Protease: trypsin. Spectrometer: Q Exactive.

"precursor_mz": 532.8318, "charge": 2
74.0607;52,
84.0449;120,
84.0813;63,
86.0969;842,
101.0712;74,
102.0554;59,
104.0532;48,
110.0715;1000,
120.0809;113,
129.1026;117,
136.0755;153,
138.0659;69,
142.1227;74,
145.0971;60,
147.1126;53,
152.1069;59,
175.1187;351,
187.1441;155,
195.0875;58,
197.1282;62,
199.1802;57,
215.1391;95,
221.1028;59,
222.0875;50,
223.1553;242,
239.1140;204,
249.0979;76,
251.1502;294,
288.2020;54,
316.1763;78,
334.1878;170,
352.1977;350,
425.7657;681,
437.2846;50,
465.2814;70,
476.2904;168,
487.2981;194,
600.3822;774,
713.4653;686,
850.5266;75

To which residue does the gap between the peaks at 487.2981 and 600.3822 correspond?
Observed 113.0841, residue mass 113.0841, matched to leucine or isoleucine (L/I).

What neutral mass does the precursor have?
1063.649 Da, obtained as 2 × (m/z − 1.00728).

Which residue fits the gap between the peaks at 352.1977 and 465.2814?
Difference 113.0837, in line with leucine or isoleucine (L/I) (residue mass 113.0841).

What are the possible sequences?
LTHLLQALR
Est. probability: 0.99

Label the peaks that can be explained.
74.0607 immonium T; 84.0449 immonium Q-NH3; 86.0969 immonium L/I; 101.0712 immonium Q; 110.0715 immonium H; 175.1187 y1; 187.1441 a2; 197.1282 b2-H2O; 215.1391 b2; 221.1028 int(TH-H2O); 223.1553 int(HL-CO); 239.1140 int(TH); 251.1502 int(HL); 288.2020 y2; 334.1878 b3-H2O; 352.1977 b3; 425.7657 y7^2; 437.2846 a4; 465.2814 b4; 476.2904 y8^2; 487.2981 y4; 600.3822 y5; 713.4653 y6; 850.5266 y7

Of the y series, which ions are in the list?
y1, y2, y4, y5, y6, y7 and y8.

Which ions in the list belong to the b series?
b2, b3 and b4.

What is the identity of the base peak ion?
The identity of the m/z 110.0715 peak is immonium H: the immonium ion of histidine.

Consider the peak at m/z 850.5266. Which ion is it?
You are looking at y7 at m/z 850.5266, which corresponds to the last 7 residues (HLLQALR), charge 1+.